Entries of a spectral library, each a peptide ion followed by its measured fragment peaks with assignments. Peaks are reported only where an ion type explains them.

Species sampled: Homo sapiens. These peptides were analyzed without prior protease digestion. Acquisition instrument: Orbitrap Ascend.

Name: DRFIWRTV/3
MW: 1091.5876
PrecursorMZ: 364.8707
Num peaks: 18
120.081 18 F immonium
159.092 20 W immonium
219.135 4 y2
255.109 31 b2-NH3
272.136 48 b2
272.648 4 y4-NH3(2+)
304.176 2 internal RF
343.188 8 internal WR
358.208 4 y3-NH3
375.236 25 y3
391.209 22 a3
419.204 46 b3
504.293 22 a4
532.288 12 b4
543.303 3 y4-H2O
561.315 100 y4
674.399 2 y5
874.469 3 b6
Confidence: high, 99%

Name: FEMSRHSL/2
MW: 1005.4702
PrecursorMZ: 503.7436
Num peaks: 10
120.081 48 F immonium
219.134 10 y2
249.124 32 a2
277.119 19 b2
599.332 15 y5
730.367 85 y6
841.398 9 y7-H2O
859.409 22 y7
875.383 17 b7
1006.478 100 p
Confidence: high, 99%